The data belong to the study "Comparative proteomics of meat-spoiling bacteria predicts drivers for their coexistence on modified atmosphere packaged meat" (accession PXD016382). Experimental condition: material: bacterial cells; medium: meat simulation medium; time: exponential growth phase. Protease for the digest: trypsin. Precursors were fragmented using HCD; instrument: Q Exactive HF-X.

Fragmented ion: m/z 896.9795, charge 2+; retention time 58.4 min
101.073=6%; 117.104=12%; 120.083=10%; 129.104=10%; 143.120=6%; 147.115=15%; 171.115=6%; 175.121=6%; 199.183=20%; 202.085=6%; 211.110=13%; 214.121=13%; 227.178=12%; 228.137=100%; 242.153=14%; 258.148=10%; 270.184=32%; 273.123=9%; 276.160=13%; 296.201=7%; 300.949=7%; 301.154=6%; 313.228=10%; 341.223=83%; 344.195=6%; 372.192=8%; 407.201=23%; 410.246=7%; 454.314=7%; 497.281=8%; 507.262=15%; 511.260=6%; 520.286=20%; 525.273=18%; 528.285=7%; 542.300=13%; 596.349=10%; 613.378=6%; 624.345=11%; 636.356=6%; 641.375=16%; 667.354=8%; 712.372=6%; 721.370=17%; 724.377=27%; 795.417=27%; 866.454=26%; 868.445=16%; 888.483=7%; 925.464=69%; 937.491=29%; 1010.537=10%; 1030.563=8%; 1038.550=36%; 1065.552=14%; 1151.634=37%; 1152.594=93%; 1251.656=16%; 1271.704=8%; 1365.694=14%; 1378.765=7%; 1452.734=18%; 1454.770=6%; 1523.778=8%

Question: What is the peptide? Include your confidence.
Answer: VGIASNVSQAAAGFLMEK
Conf.: 99%

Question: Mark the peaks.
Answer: 101.073 = imm Q | 120.083 = imm F | 129.104 = a2+ | 143.120 = internal-GI-CO | 147.115 = y1+ | 171.115 = internal-GI | 202.085 = internal-SN | 214.121 = internal-NV | 242.153 = internal-GIA | 258.148 = y2-H2O+ | 270.184 = b3+ | 273.123 = internal-ASN | 276.160 = y2+ | 301.154 = internal-SNV | 313.228 = a4+ | 341.223 = b4+ | 372.192 = internal-ASNV | 407.201 = y3+ | 410.246 = b5-H2O+ | 520.286 = y4+ | 525.273 = b6-NH3+ | 542.300 = b6+ | 613.378 = a7+ | 624.345 = b7-NH3+ | 641.375 = b7+ | 667.354 = y5+ | 724.377 = y6+ | 795.417 = y7+ | 866.454 = y8+ | 937.491 = y9+ | 1065.552 = y10+ | 1152.594 = y11+ | 1251.656 = y12+ | 1365.694 = y13+ | 1452.734 = y14+ | 1523.778 = y15+

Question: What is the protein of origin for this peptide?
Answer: Phosphoglycerate kinase (pgk, A0AB35G0F9, Leuconostoc gelidum), residues 167 to 184.

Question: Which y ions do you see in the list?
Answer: y1, y2, y3, y4, y5, y6, y7, y8, y9, y10, y11, y12, y13, y14 and y15.

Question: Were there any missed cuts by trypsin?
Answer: Missed cleavages: none.

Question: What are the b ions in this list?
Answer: b3, b4, b6 and b7.